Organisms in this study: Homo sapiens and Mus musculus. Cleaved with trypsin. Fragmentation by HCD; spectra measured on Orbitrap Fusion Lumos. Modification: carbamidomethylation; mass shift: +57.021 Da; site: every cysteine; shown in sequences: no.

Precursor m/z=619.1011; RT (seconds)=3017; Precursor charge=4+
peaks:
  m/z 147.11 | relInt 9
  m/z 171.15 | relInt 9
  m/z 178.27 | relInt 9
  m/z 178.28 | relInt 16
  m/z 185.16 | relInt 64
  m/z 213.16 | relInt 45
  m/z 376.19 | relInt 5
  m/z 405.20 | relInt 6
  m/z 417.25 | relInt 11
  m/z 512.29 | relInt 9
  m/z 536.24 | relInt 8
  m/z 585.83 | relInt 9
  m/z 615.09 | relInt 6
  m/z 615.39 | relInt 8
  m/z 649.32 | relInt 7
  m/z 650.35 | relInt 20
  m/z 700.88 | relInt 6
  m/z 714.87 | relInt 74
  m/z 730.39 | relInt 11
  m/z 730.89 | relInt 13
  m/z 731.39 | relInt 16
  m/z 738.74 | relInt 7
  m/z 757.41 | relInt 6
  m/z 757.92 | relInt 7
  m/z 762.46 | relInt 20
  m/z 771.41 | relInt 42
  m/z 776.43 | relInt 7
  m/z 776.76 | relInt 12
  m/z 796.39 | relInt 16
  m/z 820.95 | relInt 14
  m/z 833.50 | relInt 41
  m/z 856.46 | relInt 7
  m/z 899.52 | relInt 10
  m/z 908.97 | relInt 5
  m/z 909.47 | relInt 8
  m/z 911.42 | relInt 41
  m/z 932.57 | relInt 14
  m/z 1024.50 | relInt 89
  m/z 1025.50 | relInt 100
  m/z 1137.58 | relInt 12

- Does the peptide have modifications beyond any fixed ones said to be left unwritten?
  No, none to report.

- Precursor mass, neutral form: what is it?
  2472.375 Da, calculated as (m/z − 1.00728) × 4.

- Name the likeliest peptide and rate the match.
  1) RANRLLNNAFEELVAFQRALK | 0.99

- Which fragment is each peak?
  m/z 714.87: b12^2
m/z 771.41: b13^2
m/z 833.50: y7
m/z 762.46: y6
m/z 650.35: b11^2
m/z 932.57: y8
m/z 820.95: b14^2
m/z 776.76: b20^3 isotope
m/z 417.25: y7^2
m/z 147.11: y1
m/z 512.29: b9^2
m/z 585.83: b10^2
m/z 615.39: y5
m/z 738.74: b19^3
m/z 856.46: b15^2
m/z 776.43: b20^3
Likely interfering peptide: VLLDFLMEEK (2+), giving b2 213.16, y3 405.20, y4 536.24, y5 649.32, y6 796.39, y7 911.42, y8 1024.50, y9 1137.58